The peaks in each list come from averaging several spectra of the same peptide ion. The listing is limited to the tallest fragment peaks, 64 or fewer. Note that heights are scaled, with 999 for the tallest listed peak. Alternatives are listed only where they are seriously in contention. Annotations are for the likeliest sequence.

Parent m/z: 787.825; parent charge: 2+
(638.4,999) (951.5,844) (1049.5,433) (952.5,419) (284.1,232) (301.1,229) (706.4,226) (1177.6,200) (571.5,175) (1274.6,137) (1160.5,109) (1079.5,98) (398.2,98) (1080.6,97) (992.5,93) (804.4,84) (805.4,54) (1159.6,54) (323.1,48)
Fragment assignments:
y8: 804.4
y10: 992.5
y11: 1049.5
y12: 1177.6
y13: 1274.6
b3: 301.1
b4: 398.2
y8-H3PO4: 706.4
y11-H3PO4: 951.5
y12-H3PO4: 1079.5
y12-H2O: 1159.6
y12-NH3: 1160.5
b3-NH3: 284.1
y8 13C: 805.4
y11-H3PO4 13C: 952.5
ID: GQDPQGGMS(ph)PPGPGGR
ID confidence: fairly confident
Modified residues: phosphorylation on S9
Residues whose order the peaks leave open: G1-D3, G7-M8, S9-R16

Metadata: This sample is of Zea mays origin. Fragmentation was done with HCD. Fragment m/z values are accurate only to about 0.5.